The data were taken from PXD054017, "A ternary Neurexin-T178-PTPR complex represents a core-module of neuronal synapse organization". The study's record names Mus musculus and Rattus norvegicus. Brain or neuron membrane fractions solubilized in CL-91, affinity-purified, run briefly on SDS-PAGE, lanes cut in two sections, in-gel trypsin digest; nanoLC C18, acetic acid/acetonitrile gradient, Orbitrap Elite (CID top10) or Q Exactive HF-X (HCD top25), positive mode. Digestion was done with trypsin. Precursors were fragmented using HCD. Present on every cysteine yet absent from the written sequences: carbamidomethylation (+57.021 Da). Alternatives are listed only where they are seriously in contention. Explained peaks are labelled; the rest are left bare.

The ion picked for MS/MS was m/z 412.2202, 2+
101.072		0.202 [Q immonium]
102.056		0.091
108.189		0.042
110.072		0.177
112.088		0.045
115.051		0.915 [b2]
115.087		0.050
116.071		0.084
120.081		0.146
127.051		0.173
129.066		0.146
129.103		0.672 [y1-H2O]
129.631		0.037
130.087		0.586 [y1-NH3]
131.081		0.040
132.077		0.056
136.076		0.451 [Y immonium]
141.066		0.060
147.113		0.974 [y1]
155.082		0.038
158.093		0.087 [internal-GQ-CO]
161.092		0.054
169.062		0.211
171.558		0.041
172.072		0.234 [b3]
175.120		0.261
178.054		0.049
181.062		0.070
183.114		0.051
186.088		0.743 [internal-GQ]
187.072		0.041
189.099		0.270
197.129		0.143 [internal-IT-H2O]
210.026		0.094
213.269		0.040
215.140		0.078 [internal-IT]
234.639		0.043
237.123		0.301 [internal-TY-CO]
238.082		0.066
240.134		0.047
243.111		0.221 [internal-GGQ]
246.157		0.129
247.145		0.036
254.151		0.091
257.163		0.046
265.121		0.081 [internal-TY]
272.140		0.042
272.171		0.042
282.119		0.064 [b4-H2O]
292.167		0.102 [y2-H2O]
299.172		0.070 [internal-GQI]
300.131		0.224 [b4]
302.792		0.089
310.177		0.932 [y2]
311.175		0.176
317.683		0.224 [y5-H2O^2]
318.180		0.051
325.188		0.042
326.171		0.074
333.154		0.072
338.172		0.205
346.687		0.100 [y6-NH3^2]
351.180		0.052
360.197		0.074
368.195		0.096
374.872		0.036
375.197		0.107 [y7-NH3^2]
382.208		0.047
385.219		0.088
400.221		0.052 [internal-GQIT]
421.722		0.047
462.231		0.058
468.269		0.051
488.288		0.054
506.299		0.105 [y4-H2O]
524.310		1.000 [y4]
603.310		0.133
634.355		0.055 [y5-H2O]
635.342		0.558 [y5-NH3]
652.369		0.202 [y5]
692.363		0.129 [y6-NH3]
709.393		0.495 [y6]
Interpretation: GGGQITYK, probability 0.98
Theoretical neutral mass: 822.4236 Da
Explained intensity: 70%
Bonds covered: 5 of 7
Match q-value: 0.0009
Stretches of unproven order: I5-T6